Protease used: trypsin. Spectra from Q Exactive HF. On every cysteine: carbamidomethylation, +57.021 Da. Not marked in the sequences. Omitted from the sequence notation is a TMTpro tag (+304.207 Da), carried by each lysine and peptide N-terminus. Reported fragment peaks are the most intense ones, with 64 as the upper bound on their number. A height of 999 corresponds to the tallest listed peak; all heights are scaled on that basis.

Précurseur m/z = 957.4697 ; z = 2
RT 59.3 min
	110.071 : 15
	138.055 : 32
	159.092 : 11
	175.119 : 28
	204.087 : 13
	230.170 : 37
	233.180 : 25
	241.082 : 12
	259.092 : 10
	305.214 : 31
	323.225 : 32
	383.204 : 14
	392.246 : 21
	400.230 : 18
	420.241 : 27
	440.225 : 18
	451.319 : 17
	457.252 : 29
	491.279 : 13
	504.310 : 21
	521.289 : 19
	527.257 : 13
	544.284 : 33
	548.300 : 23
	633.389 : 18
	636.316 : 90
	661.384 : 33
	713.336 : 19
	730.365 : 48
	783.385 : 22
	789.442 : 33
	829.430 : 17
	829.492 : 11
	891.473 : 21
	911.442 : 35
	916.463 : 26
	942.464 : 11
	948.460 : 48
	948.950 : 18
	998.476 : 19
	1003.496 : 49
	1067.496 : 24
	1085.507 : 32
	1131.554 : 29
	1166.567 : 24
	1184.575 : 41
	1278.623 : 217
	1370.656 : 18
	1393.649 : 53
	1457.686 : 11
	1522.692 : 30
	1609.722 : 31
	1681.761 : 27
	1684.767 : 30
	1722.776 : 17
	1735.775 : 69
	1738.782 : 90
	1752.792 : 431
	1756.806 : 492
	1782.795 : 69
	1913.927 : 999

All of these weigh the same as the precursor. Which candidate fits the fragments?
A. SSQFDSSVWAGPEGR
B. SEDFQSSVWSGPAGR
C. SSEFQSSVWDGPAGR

Selected: B, SEDFQSSVWSGPAGR.

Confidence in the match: 0.99
Fragment assignments:
1913.927: prec+
1278.623: y12+
636.316: b3+
1393.649: y13+
1003.496: y10+
730.365: y7+
948.460: prec-H2O++
1184.575: b8+
911.442: b5+
544.284: y6+
1085.507: b7+
305.214: intact tag
1522.692: y14+
457.252: y5+
1131.554: y11+
175.119: y1+
916.463: y9+
1166.567: b8-H2O+
1067.496: b7-H2O+
783.385: b4+
392.246: b1+
713.336: y7-NH3+
998.476: b6+
521.289: b2+
1370.656: b9+
400.230: y4+
948.950: prec-NH3++
440.225: y5-NH3+
829.430: y8+
383.204: y4-NH3+
527.257: y6-NH3+
1457.686: b10+
159.092: Imm-W